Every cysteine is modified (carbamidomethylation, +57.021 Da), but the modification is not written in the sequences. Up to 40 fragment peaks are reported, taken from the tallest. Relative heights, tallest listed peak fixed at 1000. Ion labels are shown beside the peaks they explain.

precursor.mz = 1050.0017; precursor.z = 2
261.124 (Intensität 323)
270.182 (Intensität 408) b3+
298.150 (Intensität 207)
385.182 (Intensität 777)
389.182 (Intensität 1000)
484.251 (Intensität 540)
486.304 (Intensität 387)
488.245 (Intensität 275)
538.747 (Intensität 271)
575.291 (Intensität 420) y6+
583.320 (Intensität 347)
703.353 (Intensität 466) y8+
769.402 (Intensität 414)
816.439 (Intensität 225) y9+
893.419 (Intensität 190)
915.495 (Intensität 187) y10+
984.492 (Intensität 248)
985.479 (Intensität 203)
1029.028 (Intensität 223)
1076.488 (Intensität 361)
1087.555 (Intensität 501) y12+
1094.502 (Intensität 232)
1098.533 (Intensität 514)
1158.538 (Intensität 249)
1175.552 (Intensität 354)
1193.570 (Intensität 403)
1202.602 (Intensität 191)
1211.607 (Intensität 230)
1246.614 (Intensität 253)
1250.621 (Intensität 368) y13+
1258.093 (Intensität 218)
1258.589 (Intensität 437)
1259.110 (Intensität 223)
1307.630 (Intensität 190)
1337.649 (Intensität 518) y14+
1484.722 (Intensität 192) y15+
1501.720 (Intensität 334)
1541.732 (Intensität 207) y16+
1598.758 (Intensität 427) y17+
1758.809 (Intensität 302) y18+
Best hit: GVLACGGFSYGDVLGAGGGWAK
P(correct): 0.99
Cleavages seen: 12 of 21 | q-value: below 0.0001 | From protein: Phosphoribosylformylglycinamidine synthase (purL, Q1D9V4) | Protein's organism: Myxococcus xanthus | Observed mass: 2097.989 Da

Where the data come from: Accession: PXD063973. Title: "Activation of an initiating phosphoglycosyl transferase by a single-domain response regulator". The analysed material came from Myxococcus xanthus DK 1622. Sample conditions: strain: DK1622 background; material: cells. Proteins were cut into peptides with trypsin. Instrument used: Orbitrap Exploris 480. Fragmentation used: HCD.